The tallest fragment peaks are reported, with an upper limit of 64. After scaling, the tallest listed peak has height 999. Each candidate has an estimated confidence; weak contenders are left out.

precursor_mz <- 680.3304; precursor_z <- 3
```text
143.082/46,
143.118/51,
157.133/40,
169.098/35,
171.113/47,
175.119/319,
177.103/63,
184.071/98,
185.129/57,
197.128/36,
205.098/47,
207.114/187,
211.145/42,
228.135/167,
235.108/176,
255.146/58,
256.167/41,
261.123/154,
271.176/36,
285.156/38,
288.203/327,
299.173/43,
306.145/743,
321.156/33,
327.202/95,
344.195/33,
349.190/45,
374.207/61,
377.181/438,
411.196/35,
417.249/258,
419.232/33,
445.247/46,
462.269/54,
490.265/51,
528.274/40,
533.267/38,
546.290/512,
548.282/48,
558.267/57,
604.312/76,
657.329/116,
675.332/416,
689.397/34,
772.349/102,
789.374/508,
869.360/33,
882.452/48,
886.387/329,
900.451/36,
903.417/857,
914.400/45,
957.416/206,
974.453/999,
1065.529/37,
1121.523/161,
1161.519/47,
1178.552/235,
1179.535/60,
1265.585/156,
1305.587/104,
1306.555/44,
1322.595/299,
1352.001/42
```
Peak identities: 175.119 -> y1; 288.203 -> y2; 417.249 -> y3; 546.290 -> y4; 675.332 -> y5; 789.374 -> y6; 903.417 -> y7; 974.453 -> y8; 1121.523 -> y9; 1178.552 -> y10; 1265.585 -> y11; 1322.595 -> y12; 143.082 -> b2; 306.145 -> b3; 377.181 -> b4; 490.265 -> b5; 604.312 -> b7; 1065.529 -> b12; 271.176 -> y2-NH3; 528.274 -> y4-H2O; 657.329 -> y5-H2O; 772.349 -> y6-NH3; 886.387 -> y7-NH3; 957.416 -> y8-NH3; 1161.519 -> y10-NH3; 1305.587 -> y12-NH3; 900.451 -> b11-H2O; 349.190 -> a4; 462.269 -> a5; 143.118 -> internal LG-CO; 157.133 -> internal AL-CO; 171.113 -> internal LG; 177.103 -> internal GF-CO; 185.129 -> internal AL; 205.098 -> internal GF; 207.114 -> internal AY-CO; 228.135 -> internal LGG; 235.108 -> internal AY; 285.156 -> internal GGLG; 299.173 -> internal ALGG; 419.232 -> internal AYAL
Proposed sequence: AAYALGGLGSGFANNEEELR
Confidence: secure, 99%
Formula: C88H135N25O31 | Theoretical neutral mass: 2037.9756 Da | Cleavages seen: 17 of 19 | Neutral mass: 2037.969 Da | Residues the ladder does not order: none

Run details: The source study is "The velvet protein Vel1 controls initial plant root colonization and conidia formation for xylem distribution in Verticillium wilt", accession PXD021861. The analysed material came from Verticillium dahliae JR2. The sample: strain: JR2; material: mycelium; medium: potato dextrose medium; time: 72 h growth; extract: GFP-Trap affinity pull-down. Enzymatic digestion was performed using trypsin. For these measurements the instrument was Q Exactive HF. Fragments with a clear isotope pattern were recalculated as singly charged ions.